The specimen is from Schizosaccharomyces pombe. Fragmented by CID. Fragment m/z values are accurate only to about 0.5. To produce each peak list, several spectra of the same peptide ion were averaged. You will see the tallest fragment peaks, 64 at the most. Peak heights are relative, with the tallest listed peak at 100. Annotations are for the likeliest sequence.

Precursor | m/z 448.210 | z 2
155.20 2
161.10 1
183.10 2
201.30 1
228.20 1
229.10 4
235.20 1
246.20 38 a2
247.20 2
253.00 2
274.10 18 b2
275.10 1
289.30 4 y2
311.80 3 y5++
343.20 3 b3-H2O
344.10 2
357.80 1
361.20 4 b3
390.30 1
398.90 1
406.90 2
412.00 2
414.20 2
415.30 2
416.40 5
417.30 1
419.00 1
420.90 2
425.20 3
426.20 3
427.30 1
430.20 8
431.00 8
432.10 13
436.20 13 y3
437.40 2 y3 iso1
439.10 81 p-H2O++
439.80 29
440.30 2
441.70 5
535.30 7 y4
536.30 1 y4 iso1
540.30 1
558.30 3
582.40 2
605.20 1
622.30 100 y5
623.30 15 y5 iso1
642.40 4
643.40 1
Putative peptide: C(+57.02)ISVM(+15.99)NR, 98%
Matched intensity: 70%
Bond coverage: 4 of 6
Source protein: Fatty acid synthase subunit alpha (fas2, Q10289)
Protein's organism: Schizosaccharomyces pombe